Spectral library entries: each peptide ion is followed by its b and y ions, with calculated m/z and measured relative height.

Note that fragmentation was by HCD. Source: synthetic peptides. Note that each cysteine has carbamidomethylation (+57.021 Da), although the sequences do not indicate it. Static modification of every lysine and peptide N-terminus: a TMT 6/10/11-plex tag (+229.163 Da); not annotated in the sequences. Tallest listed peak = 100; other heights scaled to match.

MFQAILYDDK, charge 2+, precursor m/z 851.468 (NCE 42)
361.21 100 (b1) / 376.28 87 (y1) / 491.30 35 (y2) / 508.28 41 (b2) / 606.33 10 (y3)
636.34 61 (b3) / 707.37 47 (b4) / 769.39 11 (y4) / 820.46 18 (b5) / 882.48 9 (y5)
933.54 5 (b6) / 995.56 3 (y6) / 1066.60 2 (y7)

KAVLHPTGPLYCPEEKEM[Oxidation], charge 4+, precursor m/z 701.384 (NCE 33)
166.05 30 (y1) / 294.22 2 (b1^2) / 295.10 7 (y2) / 329.74 2 (b2^2) / 336.56 2 (b5^3)
379.27 5 (b3^2) / 402.60 8 (b7^3) / 421.60 26 (b8^3) / 435.81 16 (b4^2) / 453.96 31 (b9^3)
491.65 72 (b10^3) / 504.25 49 (y6^2) / 504.34 100 (b5^2) / 546.00 24 (b11^3) / 552.87 4 (b6^2)
584.26 10 (y7^2) / 587.43 5 (b1) / 599.35 8 (b12^3) / 603.39 21 (b7^2) / 631.90 36 (b8^2)
652.35 16 (y3) / 674.71 3 (b14^3) / 680.43 22 (b9^2) / 736.97 59 (b10^2) / 757.53 5 (b3)
781.40 16 (y4) / 818.50 33 (b11^2) / 870.62 16 (b4) / 898.52 8 (b12^2) / 910.44 9 (y5)
1007.49 45 (y6) / 1007.68 21 (b5) / 1167.52 7 (y7)

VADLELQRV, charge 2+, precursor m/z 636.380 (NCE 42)
118.09 2 (y1) / 258.17 1 (y4^2) / 274.19 11 (y2) / 329.24 40 (b1) / 400.28 17 (b2)
402.25 6 (y3) / 515.30 100 (b3) / 577.84 4 (b8^2) / 628.39 34 (b4) / 644.37 4 (y5)
757.43 98 (b5) / 870.51 13 (b6) / 872.48 4 (y7) / 943.52 16 (y8)

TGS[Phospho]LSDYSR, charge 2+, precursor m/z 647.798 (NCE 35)
175.12 46 (y1) / 262.15 7 (y2) / 331.22 12 (b1) / 388.24 8 (b2) / 425.21 100 (y3)
540.24 8 (y4) / 627.27 9 (y5) / 740.36 18 (y6) / 870.38 15 (b6)

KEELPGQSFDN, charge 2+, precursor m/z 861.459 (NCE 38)
133.06 22 (y1) / 248.09 36 (y2) / 395.16 5 (y3) / 482.19 4 (y4) / 528.33 27 (b5^2)
556.84 44 (b6^2) / 587.43 33 (b1) / 620.87 76 (b7^2) / 664.38 33 (b8^2) / 716.47 31 (b2)
737.92 4 (b9^2) / 764.32 15 (y7) / 795.43 22 (b10^2) / 845.51 100 (b3) / 958.60 53 (b4)
1055.65 4 (b5) / 1112.67 11 (b6) / 1240.73 9 (b7) / 1327.76 2 (b8)

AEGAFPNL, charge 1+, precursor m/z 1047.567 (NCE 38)
246.14 4 (y2) / 301.21 22 (b1) / 343.20 13 (y3) / 430.25 31 (b2) / 487.27 56 (b3)
490.27 2 (y4) / 558.31 100 (b4) / 705.38 29 (b5) / 916.47 3 (b7)

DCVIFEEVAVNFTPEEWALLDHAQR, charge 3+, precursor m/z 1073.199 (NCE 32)
175.12 11 (y1) / 303.18 6 (y2) / 345.20 4 (b1) / 374.21 15 (y3) / 505.23 4 (b2)
511.27 79 (y4) / 555.30 5 (y9^2) / 604.30 24 (b3) / 619.82 6 (y10^2) / 626.30 28 (y5)
717.38 100 (b4) / 732.87 68 (y12^2) / 739.38 29 (y6) / 783.39 20 (y13^2) / 852.47 27 (y7)
864.45 49 (b5) / 913.94 6 (y15^2) / 923.51 28 (y8) / 963.48 4 (y16^2) / 993.49 38 (b6)
1109.59 24 (y9) / 1122.53 80 (b7) / 1221.60 41 (b8) / 1238.63 12 (y10) / 1292.64 47 (b9)
1367.67 4 (y11) / 1391.71 26 (b10) / 1464.72 85 (y12) / 1505.75 6 (b11) / 1565.77 23 (y13)
1712.84 3 (y14) / 1753.87 3 (b13) / 1826.88 7 (y15)

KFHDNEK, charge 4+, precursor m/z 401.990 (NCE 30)
291.19 17 (b3^3) / 294.22 8 (b1^2) / 329.53 37 (b4^3) / 367.55 30 (b5^3) / 367.75 51 (b2^2)
376.28 100 (y1) / 410.56 12 (b6^3) / 436.28 50 (b3^2) / 493.79 32 (b4^2) / 505.32 22 (y2)
619.36 21 (y3)

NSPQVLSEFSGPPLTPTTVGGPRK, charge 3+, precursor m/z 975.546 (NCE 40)
315.22 2 (y3^2) / 344.21 38 (b1) / 372.24 2 (y5^2) / 376.28 30 (y1) / 421.77 2 (y6^2)
431.25 57 (b2) / 472.30 3 (y7^2) / 528.30 2 (b3) / 571.35 24 (y9^2) / 621.87 9 (y10^2)
656.36 96 (b4) / 686.45 8 (y4) / 726.94 13 (y12^2) / 743.47 15 (y5) / 755.42 82 (b5)
775.47 20 (y13^2) / 803.98 6 (y14^2) / 842.54 9 (y6) / 847.49 5 (y15^2) / 868.51 48 (b6)
921.03 3 (y16^2) / 943.59 8 (y7) / 955.54 25 (b7) / 985.55 6 (y17^2) / 1029.07 3 (y18^2)
1044.64 8 (y8) / 1084.58 33 (b8) / 1085.61 15 (y19^2) / 1141.69 100 (y9) / 1231.65 12 (b9)
1242.74 24 (y10) / 1247.70 2 (y22^2) / 1318.68 9 (b10) / 1355.82 10 (y11) / 1375.71 17 (b11)
1452.87 34 (y12) / 1549.93 10 (y13) / 1606.95 6 (y14) / 1693.98 5 (y15)

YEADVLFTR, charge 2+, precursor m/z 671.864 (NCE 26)
175.12 34 (y1) / 276.17 6 (y2) / 393.23 13 (b1) / 522.28 11 (b2) / 635.39 82 (y5)
708.34 100 (b4) / 807.41 23 (b5) / 821.45 14 (y7) / 920.49 42 (b6) / 950.49 16 (y8)
1067.56 13 (b7) / 1168.61 11 (b8)

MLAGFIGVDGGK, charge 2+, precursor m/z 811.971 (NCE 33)
361.21 58 (b1) / 376.28 12 (y1) / 433.30 9 (y2) / 474.29 49 (b2) / 490.32 100 (y3)
545.33 40 (b3) / 602.35 24 (b4) / 605.35 26 (y4) / 704.41 9 (y5) / 749.42 39 (b5)
761.44 55 (y6) / 862.51 25 (b6) / 874.52 21 (y7) / 919.53 9 (b7) / 1018.60 8 (b8)
1021.59 6 (y8) / 1078.61 22 (y9) / 1133.62 23 (b9) / 1149.65 17 (y10) / 1190.64 2 (b10)
1247.67 2 (b11) / 1262.73 10 (y11)

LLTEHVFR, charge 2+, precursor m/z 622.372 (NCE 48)
175.12 95 (y1) / 322.19 28 (y2) / 343.25 100 (b1) / 344.18 4 (y5^2) / 412.25 15 (b5^2)
421.26 14 (y3) / 456.34 66 (b2) / 557.39 66 (b3) / 558.31 27 (y4) / 686.43 93 (b4)
788.40 5 (y6) / 823.49 7 (b5) / 901.49 4 (y7)